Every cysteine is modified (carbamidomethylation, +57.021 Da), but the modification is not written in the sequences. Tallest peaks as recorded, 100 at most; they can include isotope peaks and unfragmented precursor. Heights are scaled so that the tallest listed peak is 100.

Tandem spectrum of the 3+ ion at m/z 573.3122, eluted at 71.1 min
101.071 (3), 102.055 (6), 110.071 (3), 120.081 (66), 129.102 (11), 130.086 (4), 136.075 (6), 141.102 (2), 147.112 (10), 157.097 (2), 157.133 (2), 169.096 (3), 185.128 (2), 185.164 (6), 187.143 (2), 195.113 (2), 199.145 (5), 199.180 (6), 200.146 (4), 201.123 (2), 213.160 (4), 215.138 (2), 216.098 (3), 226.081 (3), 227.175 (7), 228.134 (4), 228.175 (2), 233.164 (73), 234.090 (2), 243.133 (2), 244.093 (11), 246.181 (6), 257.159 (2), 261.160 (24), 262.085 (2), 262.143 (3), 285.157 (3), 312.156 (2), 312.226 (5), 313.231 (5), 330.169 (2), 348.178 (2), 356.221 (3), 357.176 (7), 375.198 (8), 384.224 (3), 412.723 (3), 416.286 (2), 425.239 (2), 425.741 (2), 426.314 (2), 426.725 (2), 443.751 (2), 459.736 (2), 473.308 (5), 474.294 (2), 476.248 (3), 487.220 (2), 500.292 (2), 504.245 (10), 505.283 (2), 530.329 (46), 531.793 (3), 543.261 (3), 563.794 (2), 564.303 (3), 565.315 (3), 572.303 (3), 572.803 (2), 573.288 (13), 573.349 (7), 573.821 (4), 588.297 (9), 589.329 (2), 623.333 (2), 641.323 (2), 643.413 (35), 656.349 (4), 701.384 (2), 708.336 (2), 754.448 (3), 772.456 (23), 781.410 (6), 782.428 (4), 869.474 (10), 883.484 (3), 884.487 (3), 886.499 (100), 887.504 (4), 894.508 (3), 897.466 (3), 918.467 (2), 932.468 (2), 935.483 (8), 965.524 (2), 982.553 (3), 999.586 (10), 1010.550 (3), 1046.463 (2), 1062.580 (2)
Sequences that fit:
  KYNHLPALSASEFLK (0.98)
Theoretical neutral mass: 1716.9199 Da
Cleavages seen: 7 of 14
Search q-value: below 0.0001
Organism: Bacteroides intestinalis
Residues whose order the peaks leave open: K1-H4, S9-A10, S11-L14
Peak identities: 147.112 is y1 +K | 623.333 is y5 | 781.410 is y7 +SA | 965.524 is y9 +AL | 1062.580 is y10 +P | 531.793 is y10(2+) | 543.261 is b4 | 656.349 is b5 +L | 412.723 is b7(2+) +PA | 129.102 is y1-18 | 130.086 is y1-17 | 102.055 is immonium E | 110.071 is immonium H | 120.081 is immonium F | 136.075 is immonium Y
Likely interfering peptide: FLNEIGGGIVK, charge 2, m/z 573.83; its peaks: 246.181 is y2 | 261.160 is b2 | 416.286 is y4 | 473.308 is y5 | 504.245 is b4 | 530.329 is y6 | 643.413 is y7 | 772.456 is y8 | 886.499 is y9 | 999.586 is y10

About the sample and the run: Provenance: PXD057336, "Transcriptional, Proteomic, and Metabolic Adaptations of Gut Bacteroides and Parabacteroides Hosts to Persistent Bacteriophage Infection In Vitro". Enzyme used for proteolysis: trypsin. Acquisition: HCD on Orbitrap Exploris 480.